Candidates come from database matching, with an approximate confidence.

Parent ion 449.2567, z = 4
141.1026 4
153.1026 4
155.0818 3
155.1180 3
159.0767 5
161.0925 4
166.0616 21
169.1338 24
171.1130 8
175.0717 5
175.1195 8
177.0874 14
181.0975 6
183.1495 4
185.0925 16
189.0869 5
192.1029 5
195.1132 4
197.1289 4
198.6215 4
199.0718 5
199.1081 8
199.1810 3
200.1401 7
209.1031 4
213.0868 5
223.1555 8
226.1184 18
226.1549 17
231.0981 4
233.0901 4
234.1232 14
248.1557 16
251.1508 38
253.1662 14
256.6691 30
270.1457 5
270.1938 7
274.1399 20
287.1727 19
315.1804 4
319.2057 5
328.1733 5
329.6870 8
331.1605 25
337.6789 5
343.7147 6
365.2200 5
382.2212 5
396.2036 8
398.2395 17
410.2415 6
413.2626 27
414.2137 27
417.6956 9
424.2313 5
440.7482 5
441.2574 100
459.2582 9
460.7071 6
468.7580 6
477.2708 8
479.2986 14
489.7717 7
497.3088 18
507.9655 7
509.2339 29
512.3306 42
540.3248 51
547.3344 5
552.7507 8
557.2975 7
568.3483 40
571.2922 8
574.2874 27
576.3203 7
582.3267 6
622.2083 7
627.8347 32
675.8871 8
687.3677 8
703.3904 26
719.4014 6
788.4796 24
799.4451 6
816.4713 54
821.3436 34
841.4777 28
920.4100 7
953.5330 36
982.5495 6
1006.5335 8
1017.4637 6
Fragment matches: y(2) 177.0874 | y(3) 274.1399 | y(9) 841.4777 | y(10)^2 489.7717 | b(2) 270.1938 | b(4) 441.2574 | b(5) 540.3248 | b(6) 703.3904 | b(7) 816.4713 | b(8) 953.5330 | b(8)^2 477.2708 | b(10)^2 576.3203 | b(12)^2 675.8871 | y(2)-H2O 159.0767 | b(2)-NH3 253.1662 | b(4)-NH3 424.2313 | b(7)-NH3 799.4451 | b(8)-NH3^2 468.7580 | a(4) 413.2626 | a(5) 512.3306 | a(7) 788.4796 | PTA internal 270.1457 | RGN internal 328.1733 | PTAK internal 398.2395 | YIH internal 414.2137 | PTAKV internal 497.3088 | PTAKVA internal 568.3483
Peptide matches:
  IRGNVYIHPTAKVAPSA - 0.99
Monoisotopic mass: 1792.9948 Da; Organism: Mus musculus; Measured neutral mass: 1792.998 Da; Residues the ladder does not order: I1-R2, G3-N4, P9-T10, A11-K12, V13-A14, S16-A17

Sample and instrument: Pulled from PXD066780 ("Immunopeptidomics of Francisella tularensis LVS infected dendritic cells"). Was there a digestion step? No, the peptides were measured without protease treatment. Spectra from Q Exactive.